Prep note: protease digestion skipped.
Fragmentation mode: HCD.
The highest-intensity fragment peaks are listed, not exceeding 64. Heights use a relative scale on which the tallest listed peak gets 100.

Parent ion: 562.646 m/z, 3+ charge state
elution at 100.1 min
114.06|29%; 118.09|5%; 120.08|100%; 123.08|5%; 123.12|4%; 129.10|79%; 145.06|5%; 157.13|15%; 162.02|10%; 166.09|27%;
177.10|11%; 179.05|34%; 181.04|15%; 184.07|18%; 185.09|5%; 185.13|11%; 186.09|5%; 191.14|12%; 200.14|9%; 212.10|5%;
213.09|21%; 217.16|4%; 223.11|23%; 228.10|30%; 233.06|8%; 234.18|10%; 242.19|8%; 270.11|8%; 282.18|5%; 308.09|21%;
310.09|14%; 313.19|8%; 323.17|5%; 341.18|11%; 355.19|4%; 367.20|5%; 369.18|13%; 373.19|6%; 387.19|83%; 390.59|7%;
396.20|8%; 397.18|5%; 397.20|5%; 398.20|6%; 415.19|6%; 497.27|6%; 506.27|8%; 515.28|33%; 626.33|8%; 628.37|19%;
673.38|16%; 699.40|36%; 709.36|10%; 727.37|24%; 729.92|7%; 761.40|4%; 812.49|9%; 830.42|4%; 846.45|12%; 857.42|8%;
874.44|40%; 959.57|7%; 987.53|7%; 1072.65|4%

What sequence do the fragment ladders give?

The precursor sits at m/z 562.646 with charge 3+, so the neutral mass is 1684.916 Da.

y ions in order from the C-terminus, measured from water plus a proton (19.018):
y1 118.09: +99.07 = V
y? 387.19: +269.10 = a stretch that the mass alone does not identify
y? 515.28: +128.09 = K
y? 628.37: +113.09 = L/I
y? 699.40: +71.03 = A
y? 812.49: +113.09 = L/I
From the final y ion to the whole peptide (MH+): 873.43 = a stretch that the mass alone does not identify

b series, read from the N-terminus, beginning at a proton (1.007):
b1 114.06: +113.05 = A with the terminal +42.01
b2 228.10: +114.04 = N
b3 341.18: +113.08 = L/I
b5 626.33: +285.15 = a gap that may be E + R, or V + W (this step gives no order)
b6 727.37: +101.04 = T
b7 874.44: +147.07 = F
b8 987.53: +113.09 = L/I

That gives (+42.01)-ANL<gap 285.15>TFLALK<gap 269.10>V; these steps do not settle the rest. L is written for L/I.

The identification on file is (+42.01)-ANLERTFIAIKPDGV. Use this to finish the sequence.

285.15 = ER (calculated 285.144)
269.10 = PDG (calculated 269.101)
Peptide mass: 1684.915 Da (calculated).

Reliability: 99%
Peaks accounted for: 118.09 y1, 387.19 y4, 515.28 y5, 628.37 y6, 699.40 y7, 812.49 y8, 673.38 y12²⁺, 729.92 y13²⁺, 114.06 b1, 228.10 b2, 341.18 b3, 626.33 b5, 727.37 b6, 874.44 b7, 987.53 b8, 369.18 y4-H2O, 497.27 y5-H2O, 323.17 b3-H2O, 709.36 b6-H2O, 355.19 b6-H2O²⁺, 857.42 b7-NH3, 313.19 a3, 846.45 a7, 157.13 IA-CO internal, 185.09 PD-CO internal, 185.13 IA internal, 213.09 PD internal, 242.19 IK internal, 270.11 PDG internal, 398.20 KPDG internal, 120.08 immonium F